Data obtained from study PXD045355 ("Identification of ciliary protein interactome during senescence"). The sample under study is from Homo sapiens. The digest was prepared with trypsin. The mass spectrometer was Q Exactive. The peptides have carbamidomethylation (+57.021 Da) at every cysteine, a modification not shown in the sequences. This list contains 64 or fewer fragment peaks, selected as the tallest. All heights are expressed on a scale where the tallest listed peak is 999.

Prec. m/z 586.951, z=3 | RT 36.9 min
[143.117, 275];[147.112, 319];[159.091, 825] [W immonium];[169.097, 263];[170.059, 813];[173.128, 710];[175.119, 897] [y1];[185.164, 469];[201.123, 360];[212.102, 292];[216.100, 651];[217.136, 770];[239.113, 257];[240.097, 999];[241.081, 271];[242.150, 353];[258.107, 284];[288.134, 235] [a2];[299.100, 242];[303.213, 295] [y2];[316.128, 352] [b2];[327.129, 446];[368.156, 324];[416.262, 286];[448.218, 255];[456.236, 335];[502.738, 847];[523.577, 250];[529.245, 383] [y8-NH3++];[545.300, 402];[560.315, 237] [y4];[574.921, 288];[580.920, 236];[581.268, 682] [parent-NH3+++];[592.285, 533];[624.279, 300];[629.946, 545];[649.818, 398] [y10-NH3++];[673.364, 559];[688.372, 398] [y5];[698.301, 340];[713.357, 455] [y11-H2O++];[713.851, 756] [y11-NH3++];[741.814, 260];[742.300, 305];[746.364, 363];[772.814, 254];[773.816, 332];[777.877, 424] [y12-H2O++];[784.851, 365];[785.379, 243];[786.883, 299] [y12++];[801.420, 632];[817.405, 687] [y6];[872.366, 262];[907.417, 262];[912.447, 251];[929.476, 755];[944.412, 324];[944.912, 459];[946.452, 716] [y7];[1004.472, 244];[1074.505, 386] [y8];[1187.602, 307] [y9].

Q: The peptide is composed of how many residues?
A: Its length is 13 residues.

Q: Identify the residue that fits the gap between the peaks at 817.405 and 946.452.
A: Gap: 129.047 | Match: glutamate (E) | Residue mass: 129.043

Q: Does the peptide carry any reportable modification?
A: No modification to report.

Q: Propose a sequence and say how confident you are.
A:
1) WEQQLQEEQEQKR, 99%
Another precursor seems to contribute: MLQQQEQLR [z=2] - 416.262 = y3; 545.300 = y4; 673.364 = y5; 801.420 = y6; 929.476 = y7